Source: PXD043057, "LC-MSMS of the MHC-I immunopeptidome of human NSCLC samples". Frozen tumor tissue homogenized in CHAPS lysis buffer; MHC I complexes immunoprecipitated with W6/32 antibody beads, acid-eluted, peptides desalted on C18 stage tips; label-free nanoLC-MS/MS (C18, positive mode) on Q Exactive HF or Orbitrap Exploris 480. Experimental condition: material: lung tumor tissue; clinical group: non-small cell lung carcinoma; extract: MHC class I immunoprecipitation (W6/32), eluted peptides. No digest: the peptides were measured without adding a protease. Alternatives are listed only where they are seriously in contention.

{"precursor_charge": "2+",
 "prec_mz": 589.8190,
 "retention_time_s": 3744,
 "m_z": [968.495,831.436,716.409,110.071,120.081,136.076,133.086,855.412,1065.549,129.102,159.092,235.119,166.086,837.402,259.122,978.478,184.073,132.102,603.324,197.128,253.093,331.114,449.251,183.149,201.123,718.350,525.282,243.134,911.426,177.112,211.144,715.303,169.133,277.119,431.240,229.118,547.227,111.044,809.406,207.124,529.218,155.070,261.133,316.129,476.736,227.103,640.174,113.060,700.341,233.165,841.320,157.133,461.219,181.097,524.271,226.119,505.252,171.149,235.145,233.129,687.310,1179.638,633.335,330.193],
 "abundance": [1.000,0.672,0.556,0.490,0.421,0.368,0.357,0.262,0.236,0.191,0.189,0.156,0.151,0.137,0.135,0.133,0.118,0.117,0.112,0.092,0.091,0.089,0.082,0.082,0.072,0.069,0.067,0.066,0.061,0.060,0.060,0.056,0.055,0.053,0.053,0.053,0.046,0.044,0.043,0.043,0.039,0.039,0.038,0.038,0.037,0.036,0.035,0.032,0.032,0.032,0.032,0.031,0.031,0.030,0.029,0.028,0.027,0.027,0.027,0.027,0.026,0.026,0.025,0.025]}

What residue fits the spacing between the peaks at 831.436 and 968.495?
Peak-to-peak difference 137.059; matches histidine (H), residue mass 137.059.

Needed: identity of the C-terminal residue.
Leucine or isoleucine, L/I.

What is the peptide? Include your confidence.
LPHDIRWEL
Confidence: 99%

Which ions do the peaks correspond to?
m/z 132.102: y1
m/z 603.324: y4
m/z 716.409: y5
m/z 831.436: y6
m/z 968.495: y7
m/z 1065.549: y8
m/z 211.144: b2
m/z 524.271: b8 2+
m/z 243.134: y2-H2O
m/z 330.193: b3-H2O
m/z 183.149: a2
m/z 201.123: int. DI-CO
m/z 207.124: int. PH-CO
m/z 229.118: int. DI
m/z 235.119: int. PH
m/z 253.093: int. HD
m/z 316.129: int. WE
m/z 110.071: imm H
m/z 159.092: imm W

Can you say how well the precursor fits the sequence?
The m/z calculates to 589.8195, so the error is -0.8 ppm.

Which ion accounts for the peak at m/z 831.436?
The ion observed at m/z 831.436 is y6. It represents the last 6 residues (DIRWEL), charge 1+.

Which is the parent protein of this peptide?
Kelch domain-containing protein 3 (KLHDC3, Q9BQ90), residues 356 to 364.

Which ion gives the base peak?
That's y7 at m/z 968.495, in other words the last 7 residues (HDIRWEL), charge 1+.